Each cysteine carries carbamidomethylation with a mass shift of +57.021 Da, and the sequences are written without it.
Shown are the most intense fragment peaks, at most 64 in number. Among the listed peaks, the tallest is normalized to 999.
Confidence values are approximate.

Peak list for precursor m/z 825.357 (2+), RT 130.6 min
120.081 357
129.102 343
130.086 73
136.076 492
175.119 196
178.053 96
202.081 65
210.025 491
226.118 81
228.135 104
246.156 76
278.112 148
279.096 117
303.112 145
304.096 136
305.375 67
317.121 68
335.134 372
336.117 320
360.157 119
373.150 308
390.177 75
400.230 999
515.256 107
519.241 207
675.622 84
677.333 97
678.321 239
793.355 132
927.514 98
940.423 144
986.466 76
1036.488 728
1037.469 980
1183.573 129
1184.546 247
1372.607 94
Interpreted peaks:
y1: 175.12
y2: 246.16
y4: 400.23
y5: 515.26
y6: 678.32
y7: 793.36
y8: 940.42
y9: 1037.47
y9++: 519.24
y10: 1184.55
y12: 1372.61
b2: 278.11
b3: 335.13
b3-H2O: 317.12
internal-GPA: 226.12
internal-DY: 279.10
internal-NGM: 303.11
internal-YN[Deamidated]G: 336.12
internal-PFD: 360.16
imm(F): 120.08
imm(Y): 136.08
Proposed peptide: YNGMFPFDYN[Deamidated]GPAR
Estimated confidence: 0.99
Other possibilities: n/a
Modified residues: deamidation on N10 | Molecular formula: C76H100N18O22S | Calculated mass: 1648.6980 Da | Backbone bonds with an ion: 11 of 13 | Neutral mass: 1648.699 Da | Order taken from the database: Y1-N2, G11-P12

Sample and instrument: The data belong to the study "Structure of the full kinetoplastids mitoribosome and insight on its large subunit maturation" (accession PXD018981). Species in the dataset: Leishmania tarentolae and Trypanosoma cruzi cruzi. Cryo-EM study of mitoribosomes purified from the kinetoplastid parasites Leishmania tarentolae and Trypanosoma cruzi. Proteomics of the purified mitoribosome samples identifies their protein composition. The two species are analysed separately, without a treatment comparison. Proteins were digested with trypsin. MS instrument: Q Exactive.